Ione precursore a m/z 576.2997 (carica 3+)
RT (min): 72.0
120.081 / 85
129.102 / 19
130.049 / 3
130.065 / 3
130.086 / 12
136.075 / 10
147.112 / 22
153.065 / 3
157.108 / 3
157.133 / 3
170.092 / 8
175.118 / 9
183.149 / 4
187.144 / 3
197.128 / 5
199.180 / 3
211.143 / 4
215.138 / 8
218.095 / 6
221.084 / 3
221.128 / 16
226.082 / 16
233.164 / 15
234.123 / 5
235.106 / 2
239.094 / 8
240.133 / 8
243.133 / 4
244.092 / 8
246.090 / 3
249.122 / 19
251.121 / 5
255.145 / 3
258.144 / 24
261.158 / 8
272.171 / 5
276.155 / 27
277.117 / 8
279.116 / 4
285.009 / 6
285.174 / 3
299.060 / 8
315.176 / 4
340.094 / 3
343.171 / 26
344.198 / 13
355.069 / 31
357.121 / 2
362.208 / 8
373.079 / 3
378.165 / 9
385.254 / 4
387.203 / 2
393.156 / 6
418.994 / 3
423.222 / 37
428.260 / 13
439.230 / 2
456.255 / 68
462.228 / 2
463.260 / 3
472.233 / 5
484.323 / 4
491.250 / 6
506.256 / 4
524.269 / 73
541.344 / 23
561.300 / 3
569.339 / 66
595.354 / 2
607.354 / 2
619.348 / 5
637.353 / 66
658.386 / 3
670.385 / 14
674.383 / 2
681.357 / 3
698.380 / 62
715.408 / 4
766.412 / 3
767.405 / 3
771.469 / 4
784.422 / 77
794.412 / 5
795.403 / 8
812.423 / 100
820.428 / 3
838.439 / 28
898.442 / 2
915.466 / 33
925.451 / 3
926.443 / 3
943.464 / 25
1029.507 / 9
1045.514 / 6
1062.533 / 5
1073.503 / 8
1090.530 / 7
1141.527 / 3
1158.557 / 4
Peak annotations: immonium F at 120.081, y1-H2O at 129.102, y1-NH3 at 130.086, y1 at 147.112, int(IT-CO) at 187.144, int(IT-H2O) at 197.128, int(IT) at 215.138, int(NM-CO) at 218.095, int(TF-CO) at 221.128, int(EN-H2O) at 226.082, int(FI-CO) at 233.164, int(EL) at 243.133, int(EN) at 244.092, int(NM) at 246.090, int(TF) at 249.122, int(MF-CO) at 251.121, y2-H2O at 258.144, int(FI) at 261.158, y2 at 276.155, int(FE) at 277.117, int(MF) at 279.116, b5(2+) at 285.174, a3 at 315.176, b3 at 343.171, int(FIT-H2O) at 344.198, int(FIT) at 362.208, int(TFE) at 378.165, int(NMF) at 393.156, y3 at 423.222, a4 at 428.260, b4-NH3 at 439.230, b4 at 456.255, b8(2+) at 472.233, int(ITFE) at 491.250, y4-H2O at 506.256, y4 at 524.269, a5 at 541.344, b5 at 569.339, y5-H2O at 619.348, y5 at 637.353, a6 at 670.385, b6-NH3 at 681.357, b6 at 698.380, y6-H2O at 766.412, y6 at 784.422, b7-H2O at 794.412, b7-NH3 at 795.403, b7 at 812.423, y7-NH3 at 898.442, y7 at 915.466, b8-H2O at 925.451, b8-NH3 at 926.443, b8 at 943.464, y8 at 1029.507, a9 at 1062.533, b9-NH3 at 1073.503, b9 at 1090.530, y9-NH3 at 1141.527
Top hit: RGELLENMFITFEK 0.99
Calculated mass: 1725.8760 Da
Mass error: +0.7 ppm
Share of listed intensity explained: 84%
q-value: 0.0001
Measured neutral mass: 1725.877 Da
Order taken from the database: R1-E3

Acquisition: Organism(s): Moorella thermoacetica ATCC 39073. Sample conditions: strain: ATCC 39073; material: spores; treatment: sporulation at 55 °C; medium: meat liver agar; extract: total spore protein extract. Proteolytic enzyme: trypsin. Fragmentation was carried out by HCD, with Exactive Plus as the instrument.